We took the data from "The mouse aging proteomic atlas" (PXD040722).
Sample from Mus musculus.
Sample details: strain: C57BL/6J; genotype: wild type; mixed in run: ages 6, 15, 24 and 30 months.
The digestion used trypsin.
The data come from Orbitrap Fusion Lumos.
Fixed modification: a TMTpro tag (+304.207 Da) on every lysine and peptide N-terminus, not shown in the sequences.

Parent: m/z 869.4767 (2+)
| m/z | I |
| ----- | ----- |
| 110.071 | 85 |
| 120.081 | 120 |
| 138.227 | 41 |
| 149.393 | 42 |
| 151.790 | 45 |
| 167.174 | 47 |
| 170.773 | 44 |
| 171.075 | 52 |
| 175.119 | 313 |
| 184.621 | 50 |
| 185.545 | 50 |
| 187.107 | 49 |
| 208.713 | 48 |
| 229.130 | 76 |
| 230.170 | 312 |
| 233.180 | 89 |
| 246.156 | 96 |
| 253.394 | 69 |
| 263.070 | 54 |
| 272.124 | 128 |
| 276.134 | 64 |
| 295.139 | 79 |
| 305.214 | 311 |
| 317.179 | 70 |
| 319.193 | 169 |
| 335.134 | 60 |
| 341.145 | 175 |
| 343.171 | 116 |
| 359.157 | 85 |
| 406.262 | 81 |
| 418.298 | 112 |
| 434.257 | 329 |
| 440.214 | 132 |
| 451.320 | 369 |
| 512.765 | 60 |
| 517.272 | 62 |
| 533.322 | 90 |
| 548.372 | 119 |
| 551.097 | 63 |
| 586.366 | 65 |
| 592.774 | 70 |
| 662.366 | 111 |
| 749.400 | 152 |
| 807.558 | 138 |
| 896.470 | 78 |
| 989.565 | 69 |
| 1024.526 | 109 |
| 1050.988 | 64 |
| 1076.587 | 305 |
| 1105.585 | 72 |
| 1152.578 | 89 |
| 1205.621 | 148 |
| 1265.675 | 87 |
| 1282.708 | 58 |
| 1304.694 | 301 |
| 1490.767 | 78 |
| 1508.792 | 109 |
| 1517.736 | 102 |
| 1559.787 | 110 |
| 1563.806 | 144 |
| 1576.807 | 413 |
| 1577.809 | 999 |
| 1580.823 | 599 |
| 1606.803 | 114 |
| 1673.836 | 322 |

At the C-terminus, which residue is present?
It is arginine (R).

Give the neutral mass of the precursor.
1736.939 Da, obtained as 2 × (m/z − 1.00728).

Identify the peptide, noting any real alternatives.
EVESFQQLLNAR
Probability: 99%

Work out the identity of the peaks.
120.081 (imm F); 175.119 (y1); 229.130 (y2-NH3); 246.156 (y2); 305.214 (intact tag); 343.171 (y3-NH3); 406.262 (a1); 434.257 (b1); 533.322 (b2); 586.366 (y5); 662.366 (b3); 749.400 (b4); 896.470 (b5); 989.565 (y8); 1024.526 (b6); 1076.587 (y9); 1152.578 (b7); 1205.621 (y10); 1265.675 (b8); 1304.694 (y11)